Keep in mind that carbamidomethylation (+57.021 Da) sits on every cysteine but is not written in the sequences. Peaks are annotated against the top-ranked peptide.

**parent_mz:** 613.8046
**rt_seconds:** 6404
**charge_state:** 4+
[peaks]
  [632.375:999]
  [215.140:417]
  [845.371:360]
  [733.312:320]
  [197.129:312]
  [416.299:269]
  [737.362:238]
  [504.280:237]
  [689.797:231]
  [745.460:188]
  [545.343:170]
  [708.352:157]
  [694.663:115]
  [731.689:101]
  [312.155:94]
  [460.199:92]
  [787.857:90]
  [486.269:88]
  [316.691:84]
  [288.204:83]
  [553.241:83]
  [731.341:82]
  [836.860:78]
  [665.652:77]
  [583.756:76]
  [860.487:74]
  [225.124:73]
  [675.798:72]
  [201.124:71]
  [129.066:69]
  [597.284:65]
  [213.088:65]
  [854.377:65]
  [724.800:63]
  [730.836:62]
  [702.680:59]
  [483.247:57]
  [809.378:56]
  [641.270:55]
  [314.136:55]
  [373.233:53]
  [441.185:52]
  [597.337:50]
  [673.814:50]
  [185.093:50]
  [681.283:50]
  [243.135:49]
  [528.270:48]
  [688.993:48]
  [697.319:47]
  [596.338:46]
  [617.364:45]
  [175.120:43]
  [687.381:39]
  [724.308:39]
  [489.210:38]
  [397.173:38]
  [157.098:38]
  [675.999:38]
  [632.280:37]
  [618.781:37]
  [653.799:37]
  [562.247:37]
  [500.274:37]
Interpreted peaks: y5 at 632.375; a2 at 215.140; y3 at 416.299; y19(3+) at 737.362; y6 at 745.460; y4 at 545.343; y18(3+) at 708.352; b3-H2O at 312.155; int SELR at 486.269; y5(2+) at 316.691; y7 at 860.487; b2-H2O at 225.124; int IS at 201.124; int PD at 213.088; int PDT at 314.136; y6(2+) at 373.233; int SP at 185.093; b2 at 243.135; int PDTTL at 528.270; int SP-CO at 157.098; y17(3+) at 675.999
Putative peptide: EISPDTTLLDLQNNDISELRK + a calcium ion in place of two protons (+37.947 Da) (site open)
Posterior probability: 0.40

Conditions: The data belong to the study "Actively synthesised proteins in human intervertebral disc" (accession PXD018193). The sample was sourced from Homo sapiens. The sample: material: annulus fibrosus; clinical group: adolescent idiopathic scoliosis (young, non-degenerated); treatment: ex vivo explant culture with heavy arginine and lysine in hypoxia (1% oxygen); time: 7 days; medium: arginine- and lysine-free alpha-MEM with 10% dialysed FBS, Arg6 and Lys4. The digest was prepared with trypsin. The measurements used Orbitrap Fusion Lumos as the mass spectrometer and HCD for fragmentation.